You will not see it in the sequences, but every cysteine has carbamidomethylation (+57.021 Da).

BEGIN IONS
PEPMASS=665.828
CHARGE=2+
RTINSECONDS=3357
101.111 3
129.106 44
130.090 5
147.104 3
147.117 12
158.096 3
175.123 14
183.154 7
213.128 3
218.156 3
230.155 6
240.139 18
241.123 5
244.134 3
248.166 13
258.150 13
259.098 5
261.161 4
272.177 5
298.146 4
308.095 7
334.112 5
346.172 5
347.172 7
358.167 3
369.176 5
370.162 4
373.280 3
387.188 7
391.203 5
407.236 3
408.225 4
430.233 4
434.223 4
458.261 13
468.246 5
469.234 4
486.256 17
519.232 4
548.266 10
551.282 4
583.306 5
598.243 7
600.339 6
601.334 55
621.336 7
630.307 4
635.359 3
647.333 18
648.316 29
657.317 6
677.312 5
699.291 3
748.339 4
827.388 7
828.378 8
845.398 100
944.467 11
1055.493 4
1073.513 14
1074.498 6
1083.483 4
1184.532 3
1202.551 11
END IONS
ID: KEEVPAENGETK
Confidence in the match: 99%
Mods: none; Formula: C55H91N15O23; Cleavages seen: 10 of 11; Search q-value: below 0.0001; Source protein: Non-histone chromosomal protein HMG-like (hmgn1b, A0A0R4IBX9); Taxon: Danio rerio; Order not fixed by the main ion series: G9-E10
Interpreted peaks: 434.22 y4 | 548.27 y5 | 677.31 y6 | 748.34 y7 | 845.40 y8 | 944.47 y9 | 1073.51 y10 | 1202.55 y11 | 387.19 b3 | 486.26 b4 | 583.31 b5 | 1083.48 b10 | 1184.53 b11 | 827.39 y8-H2O | 828.38 y8-NH3 | 1055.49 y10-H2O | 369.18 b3-H2O | 370.16 b3-NH3 | 468.25 b4-H2O | 469.23 b4-NH3 | 458.26 a4 | 657.32 precursor-NH3^2 | 598.24 internal PAENGE

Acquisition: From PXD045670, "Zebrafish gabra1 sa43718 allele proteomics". Derived from Danio rerio. Sample conditions: material: whole brain homogenate. Protease for the digest: trypsin. Instrument for these spectra: Q Exactive.